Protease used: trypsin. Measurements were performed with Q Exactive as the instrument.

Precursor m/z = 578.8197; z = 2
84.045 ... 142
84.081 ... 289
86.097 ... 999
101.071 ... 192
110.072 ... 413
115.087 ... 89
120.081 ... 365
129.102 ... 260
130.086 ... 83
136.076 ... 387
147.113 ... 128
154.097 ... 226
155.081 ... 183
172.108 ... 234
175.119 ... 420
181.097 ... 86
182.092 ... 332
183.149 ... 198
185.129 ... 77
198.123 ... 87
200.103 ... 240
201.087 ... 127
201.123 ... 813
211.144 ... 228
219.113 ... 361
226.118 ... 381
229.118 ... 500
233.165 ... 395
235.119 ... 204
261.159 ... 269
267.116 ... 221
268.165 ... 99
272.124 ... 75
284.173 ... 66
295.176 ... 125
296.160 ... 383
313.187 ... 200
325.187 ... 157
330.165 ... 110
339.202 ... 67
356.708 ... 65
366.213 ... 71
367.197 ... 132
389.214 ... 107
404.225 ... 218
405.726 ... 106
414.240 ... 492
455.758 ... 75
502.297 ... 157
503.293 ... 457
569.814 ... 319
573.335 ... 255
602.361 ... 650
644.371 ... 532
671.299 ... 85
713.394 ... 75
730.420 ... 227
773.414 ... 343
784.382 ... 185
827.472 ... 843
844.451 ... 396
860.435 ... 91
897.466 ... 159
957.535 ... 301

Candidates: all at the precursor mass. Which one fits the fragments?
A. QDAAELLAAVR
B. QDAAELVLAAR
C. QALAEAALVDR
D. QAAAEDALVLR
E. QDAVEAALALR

Which one? C, QALAEAALVDR. Matches among the b and y ions: 1 for A, 1 for B, 10 for C, 3 for D and 1 for E.

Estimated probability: 0.99
Fragment matches: 84.045 (E-H2O immonium), 86.097 (L/I immonium), 101.071 (a1), 172.108 (a2), 175.119 (y1), 182.092 (b2-H2O), 200.103 (b2), 272.124 (internal AEA), 295.176 (b3-H2O), 296.160 (b3-NH3), 313.187 (b3), 366.213 (b4-H2O), 367.197 (b4-NH3), 389.214 (y3), 502.297 (y4), 569.814 (p-H2O²⁺), 573.335 (y5), 644.371 (y6), 773.414 (y7), 844.451 (y8), 957.535 (y9)